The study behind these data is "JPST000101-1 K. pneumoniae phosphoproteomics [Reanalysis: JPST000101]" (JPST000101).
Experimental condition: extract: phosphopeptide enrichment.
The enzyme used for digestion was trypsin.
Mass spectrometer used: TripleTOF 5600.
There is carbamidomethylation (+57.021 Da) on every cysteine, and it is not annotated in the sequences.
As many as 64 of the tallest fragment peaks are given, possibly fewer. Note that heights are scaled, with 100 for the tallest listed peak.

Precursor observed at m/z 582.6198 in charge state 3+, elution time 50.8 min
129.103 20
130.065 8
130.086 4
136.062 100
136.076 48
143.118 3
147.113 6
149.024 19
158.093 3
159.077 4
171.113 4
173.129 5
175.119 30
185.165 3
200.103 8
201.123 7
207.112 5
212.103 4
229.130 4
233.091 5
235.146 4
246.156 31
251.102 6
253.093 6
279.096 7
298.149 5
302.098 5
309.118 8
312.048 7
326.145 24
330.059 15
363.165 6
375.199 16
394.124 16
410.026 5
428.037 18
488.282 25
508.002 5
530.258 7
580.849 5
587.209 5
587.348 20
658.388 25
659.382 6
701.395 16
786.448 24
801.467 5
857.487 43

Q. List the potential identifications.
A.
- YDDAPNNVAQAVIEAR (confidence 99%)

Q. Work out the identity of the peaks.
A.
y1+: 175.119
y2+: 246.156
y3+: 375.199
y4+: 488.282
y5+: 587.348
y6+: 658.388
y7+: 786.448
y8+: 857.487
b2+: 279.096
b3+: 394.124
y1-NH3+: 158.093
y2-NH3+: 229.130
a2+: 251.102
int. VA-CO: 143.118
int. VA: 171.113
int. AQ: 200.103
int. PN: 212.103
int. DDA: 302.098
int. PNN: 326.145
Y immonium: 136.076

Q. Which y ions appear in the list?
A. y1, y2, y3, y4, y5, y6, y7 and y8.

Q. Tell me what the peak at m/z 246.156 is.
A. m/z: 246.156 | Ion: y2+ | Description: the last 2 residues (AR), charge 1+